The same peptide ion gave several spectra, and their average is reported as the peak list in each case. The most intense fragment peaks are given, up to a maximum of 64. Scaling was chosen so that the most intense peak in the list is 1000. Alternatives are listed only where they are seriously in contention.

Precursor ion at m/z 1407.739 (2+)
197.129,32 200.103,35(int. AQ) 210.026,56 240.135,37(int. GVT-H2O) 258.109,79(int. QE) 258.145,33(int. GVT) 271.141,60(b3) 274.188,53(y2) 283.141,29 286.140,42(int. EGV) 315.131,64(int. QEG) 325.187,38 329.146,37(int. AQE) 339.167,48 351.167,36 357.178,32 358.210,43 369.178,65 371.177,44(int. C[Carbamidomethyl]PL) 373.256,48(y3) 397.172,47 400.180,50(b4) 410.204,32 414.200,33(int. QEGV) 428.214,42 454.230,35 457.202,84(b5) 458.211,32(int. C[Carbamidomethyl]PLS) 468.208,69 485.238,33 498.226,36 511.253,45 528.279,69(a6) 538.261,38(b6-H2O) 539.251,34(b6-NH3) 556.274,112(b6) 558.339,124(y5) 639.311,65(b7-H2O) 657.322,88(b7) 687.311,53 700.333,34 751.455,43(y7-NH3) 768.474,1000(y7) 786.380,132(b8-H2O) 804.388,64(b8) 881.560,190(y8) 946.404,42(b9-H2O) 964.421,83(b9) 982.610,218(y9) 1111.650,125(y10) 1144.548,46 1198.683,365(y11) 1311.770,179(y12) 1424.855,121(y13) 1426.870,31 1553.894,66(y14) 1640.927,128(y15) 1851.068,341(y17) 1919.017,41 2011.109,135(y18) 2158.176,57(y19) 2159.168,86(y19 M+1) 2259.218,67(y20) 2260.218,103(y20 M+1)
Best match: AAQEGVTFC[Carbamidomethyl]PLSELLSETLPLGQVVR
P(correct): 99%
Not ruled out: n/a
Modifications: carbamidomethylation on C9; Matched intensity: 84%; Residues whose order the peaks leave open: A1-Q3, P10-L11, P20-L21, G22-Q23, V25-R26

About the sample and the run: The analysed material came from Escherichia coli. Fragmentation mode: HCD.